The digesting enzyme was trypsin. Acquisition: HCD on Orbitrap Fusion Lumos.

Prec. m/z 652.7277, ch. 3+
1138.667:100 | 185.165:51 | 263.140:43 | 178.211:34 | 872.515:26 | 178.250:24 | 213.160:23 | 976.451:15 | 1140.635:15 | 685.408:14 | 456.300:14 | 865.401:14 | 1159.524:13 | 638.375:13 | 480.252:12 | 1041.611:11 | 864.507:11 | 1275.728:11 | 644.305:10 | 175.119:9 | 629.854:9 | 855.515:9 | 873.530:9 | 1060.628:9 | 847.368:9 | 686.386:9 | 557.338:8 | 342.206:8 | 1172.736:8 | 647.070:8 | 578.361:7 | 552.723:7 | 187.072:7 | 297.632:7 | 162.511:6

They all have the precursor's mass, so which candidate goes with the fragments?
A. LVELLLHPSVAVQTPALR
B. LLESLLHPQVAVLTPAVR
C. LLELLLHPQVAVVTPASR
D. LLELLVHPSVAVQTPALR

(A)
Matching the b and y ions to the spectrum gives 11 for A, 1 for B, 1 for C and 8 for D.

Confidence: 99%
Labelled peaks: 175.12 [y1]; 185.17 [a2]; 213.16 [b2]; 342.21 [b3]; 456.30 [y4]; 557.34 [y5]; 629.85 [y12-NH3++]; 638.38 [y12++]; 685.41 [y6]; 686.39 [y13-NH3++]; 855.52 [y8]; 872.52 [y16++]; 1041.61 [y10]; 1138.67 [y11]; 1172.74 [b11]; 1275.73 [y12]